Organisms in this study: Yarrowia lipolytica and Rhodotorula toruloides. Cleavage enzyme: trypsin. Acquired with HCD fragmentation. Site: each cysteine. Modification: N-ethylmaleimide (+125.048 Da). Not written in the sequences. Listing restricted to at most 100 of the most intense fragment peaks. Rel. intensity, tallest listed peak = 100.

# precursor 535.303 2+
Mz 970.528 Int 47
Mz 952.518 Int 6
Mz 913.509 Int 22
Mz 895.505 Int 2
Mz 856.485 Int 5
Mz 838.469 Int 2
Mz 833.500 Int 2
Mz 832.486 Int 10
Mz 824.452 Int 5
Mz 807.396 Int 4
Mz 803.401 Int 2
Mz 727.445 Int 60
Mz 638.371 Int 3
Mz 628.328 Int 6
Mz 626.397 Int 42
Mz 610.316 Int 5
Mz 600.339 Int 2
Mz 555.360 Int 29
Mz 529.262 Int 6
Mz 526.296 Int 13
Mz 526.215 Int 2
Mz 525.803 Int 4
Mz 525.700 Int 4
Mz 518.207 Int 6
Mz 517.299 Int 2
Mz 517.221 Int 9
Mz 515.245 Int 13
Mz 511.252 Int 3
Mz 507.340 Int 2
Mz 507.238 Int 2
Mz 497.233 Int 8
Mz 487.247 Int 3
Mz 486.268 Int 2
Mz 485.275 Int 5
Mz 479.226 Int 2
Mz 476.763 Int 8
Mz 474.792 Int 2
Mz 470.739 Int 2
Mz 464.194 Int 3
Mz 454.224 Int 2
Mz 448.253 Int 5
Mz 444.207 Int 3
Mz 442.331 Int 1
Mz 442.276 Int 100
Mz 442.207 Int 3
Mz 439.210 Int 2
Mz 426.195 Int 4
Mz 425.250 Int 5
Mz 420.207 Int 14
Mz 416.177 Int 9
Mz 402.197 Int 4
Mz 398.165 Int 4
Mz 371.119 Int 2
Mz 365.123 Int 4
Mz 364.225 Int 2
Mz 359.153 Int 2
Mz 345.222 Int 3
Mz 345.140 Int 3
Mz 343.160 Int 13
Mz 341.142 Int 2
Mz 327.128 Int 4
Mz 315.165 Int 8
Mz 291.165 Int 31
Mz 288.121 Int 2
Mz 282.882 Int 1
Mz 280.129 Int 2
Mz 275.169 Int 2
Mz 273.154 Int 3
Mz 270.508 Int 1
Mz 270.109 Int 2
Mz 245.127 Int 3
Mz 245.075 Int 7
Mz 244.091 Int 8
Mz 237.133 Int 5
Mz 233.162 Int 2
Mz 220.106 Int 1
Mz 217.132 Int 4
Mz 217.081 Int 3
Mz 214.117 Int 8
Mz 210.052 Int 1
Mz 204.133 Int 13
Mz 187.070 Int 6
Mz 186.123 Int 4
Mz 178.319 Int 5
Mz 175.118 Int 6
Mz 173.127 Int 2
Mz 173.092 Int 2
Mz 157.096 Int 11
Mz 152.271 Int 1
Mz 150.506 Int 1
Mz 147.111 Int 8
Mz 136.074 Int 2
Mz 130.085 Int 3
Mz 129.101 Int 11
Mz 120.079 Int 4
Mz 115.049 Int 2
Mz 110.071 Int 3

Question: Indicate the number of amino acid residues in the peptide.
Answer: Residue count: 11.

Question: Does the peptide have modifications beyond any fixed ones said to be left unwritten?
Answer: No, none to report.

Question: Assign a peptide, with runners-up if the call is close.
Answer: VGGETAIPGLR
Confidence: 0.99
Other possibilities: none

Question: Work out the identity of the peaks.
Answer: 115.049 -> int GG; 129.101 -> a2; 157.096 -> b2; 173.092 -> int TA; 175.118 -> y1; 186.123 -> a3; 187.070 -> int GE; 214.117 -> b3; 244.091 -> int GGE; 315.165 -> a4; 343.160 -> b4; 345.140 -> int GGET; 345.222 -> y3; 359.153 -> int GETA; 364.225 -> y7^2+; 425.250 -> y4-NH3; 426.195 -> b5-H2O; 442.276 -> y4; 444.207 -> b5; 448.253 -> y9-H2O^2+; 476.763 -> y10-H2O^2+; 487.247 -> a6; 497.233 -> b6-H2O; 515.245 -> b6; 526.296 -> precursor-H2O^2+; 555.360 -> y5; 610.316 -> b7-H2O; 626.397 -> y6; 628.328 -> b7; 727.445 -> y7; 838.469 -> y8-H2O; 856.485 -> y8; 913.509 -> y9; 952.518 -> y10-H2O; 970.528 -> y10